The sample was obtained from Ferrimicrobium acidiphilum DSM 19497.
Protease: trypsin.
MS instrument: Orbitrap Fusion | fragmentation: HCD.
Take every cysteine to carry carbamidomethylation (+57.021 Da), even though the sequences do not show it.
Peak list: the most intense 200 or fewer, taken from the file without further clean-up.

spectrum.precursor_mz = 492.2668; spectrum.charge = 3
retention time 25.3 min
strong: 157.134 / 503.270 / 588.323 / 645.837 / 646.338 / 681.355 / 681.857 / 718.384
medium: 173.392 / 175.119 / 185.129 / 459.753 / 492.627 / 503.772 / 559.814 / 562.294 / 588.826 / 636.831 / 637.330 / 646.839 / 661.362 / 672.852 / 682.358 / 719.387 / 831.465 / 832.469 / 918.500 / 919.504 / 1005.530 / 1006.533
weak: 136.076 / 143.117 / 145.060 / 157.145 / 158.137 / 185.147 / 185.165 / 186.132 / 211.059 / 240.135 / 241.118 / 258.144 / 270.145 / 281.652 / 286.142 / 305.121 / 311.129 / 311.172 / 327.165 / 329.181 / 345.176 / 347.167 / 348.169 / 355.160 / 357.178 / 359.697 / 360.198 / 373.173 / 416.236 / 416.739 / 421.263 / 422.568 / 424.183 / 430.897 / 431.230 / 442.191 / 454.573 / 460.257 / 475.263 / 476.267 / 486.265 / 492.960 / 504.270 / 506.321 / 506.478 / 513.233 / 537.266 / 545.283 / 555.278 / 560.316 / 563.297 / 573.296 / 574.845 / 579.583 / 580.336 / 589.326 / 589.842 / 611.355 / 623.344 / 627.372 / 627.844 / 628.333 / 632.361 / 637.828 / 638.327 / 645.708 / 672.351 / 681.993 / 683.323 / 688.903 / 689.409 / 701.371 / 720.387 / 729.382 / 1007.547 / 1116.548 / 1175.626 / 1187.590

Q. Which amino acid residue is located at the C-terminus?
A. Residue: arginine (R).

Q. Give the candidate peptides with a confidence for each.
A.
#1 LAN(deam)GLSSLGVSKGDR	0.99

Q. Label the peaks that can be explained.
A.
- 175.119: y1
- 347.167: y3
- 475.263: y4
- 562.294: y5
- 281.652: y5^2+
- 661.362: y6
- 718.384: y7
- 359.697: y7^2+
- 831.465: y8
- 416.236: y8^2+
- 918.500: y9
- 459.753: y9^2+
- 1005.530: y10
- 503.270: y10^2+
- 559.814: y11^2+
- 588.323: y12^2+
- 645.837: y13^2+
- 681.355: y14^2+
- 454.573: y14^3+
- 185.129: b2
- 357.178: b4
- 636.831: y13-H2O^2+
- 672.351: y14-H2O^2+
- 157.134: a2
- 329.181: a4
- 486.265: prec-H2O^3+
- 240.135: int(GLS-H2O)
- 258.144: int(GLS)
- 286.142: int(N(deam)GL)
- 345.176: int(GLSS)
- 373.173: int(N(deam)GLS)
- 158.137: a2 M+1
- 186.132: b2 M+1
- 348.169: y3 M+1
- 360.198: y7^2+ M+1
- 416.739: y8^2+ M+1
- 460.257: y9^2+ M+1
- 476.267: y4 M+1
- 503.772: y10^2+ M+1
- 504.270: y10^2+ M+2
- 560.316: y11^2+ M+1
- 563.297: y5 M+1
- 588.826: y12^2+ M+1
- 589.326: y12^2+ M+2
- 646.338: y13^2+ M+1
- 646.839: y13^2+ M+2
- 672.852: y14-H2O^2+ M+1
- 681.857: y14^2+ M+1
- 682.358: y14^2+ M+2
- 719.387: y7 M+1
- 720.387: y7 M+2
- 832.469: y8 M+1
- 919.504: y9 M+1
- 1006.533: y10 M+1